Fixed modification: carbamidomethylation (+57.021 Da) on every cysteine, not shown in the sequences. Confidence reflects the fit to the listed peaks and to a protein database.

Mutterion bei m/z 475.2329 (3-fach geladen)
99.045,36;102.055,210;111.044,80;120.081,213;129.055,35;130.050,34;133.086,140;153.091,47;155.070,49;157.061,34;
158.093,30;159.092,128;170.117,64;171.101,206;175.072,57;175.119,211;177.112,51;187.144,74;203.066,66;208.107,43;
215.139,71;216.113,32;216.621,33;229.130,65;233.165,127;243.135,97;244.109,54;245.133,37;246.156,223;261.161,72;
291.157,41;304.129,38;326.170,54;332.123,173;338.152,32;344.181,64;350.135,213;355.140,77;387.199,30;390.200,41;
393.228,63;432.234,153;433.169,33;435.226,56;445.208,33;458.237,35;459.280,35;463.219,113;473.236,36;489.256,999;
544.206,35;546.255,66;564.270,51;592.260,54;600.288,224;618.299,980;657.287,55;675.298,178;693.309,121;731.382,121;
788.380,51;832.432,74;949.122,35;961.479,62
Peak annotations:
175.119: y1 +R
731.382: y6
832.432: y7 +T
961.479: y8 +E
350.135: b3 +EYG
463.219: b4 +I
592.260: b5 +E
693.309: b6 +T
158.093: y1-NH3
332.123: b3-H2O
445.208: b4-H2O
675.298: b6-H2O
102.055: a1
435.226: a4
564.270: a5
326.170: int(IET-H2O)
344.181: int(IET)
Matches:
#1 EYGIETNSQNLR	0.90
Formula: C59H94N18O23 | Error: +2.1 ppm | Explained intensity: 26% | Cleavages seen: 5 of 11 | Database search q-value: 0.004 | Neutral mass: 1422.677 Da | Order taken from the database: E1-G3, N7-L11

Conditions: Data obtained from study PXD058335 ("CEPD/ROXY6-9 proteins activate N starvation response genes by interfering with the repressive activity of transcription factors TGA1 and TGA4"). Material from Arabidopsis thaliana was analysed. Sample details: strain: Col-0; material: root; treatment: biotin 150 µM, 1 h; extract: streptavidin pull-down of biotinylated proteins. Proteolysis: trypsin. Instrument | Q Exactive HF. Note that fragments of known charge are reported as if singly charged.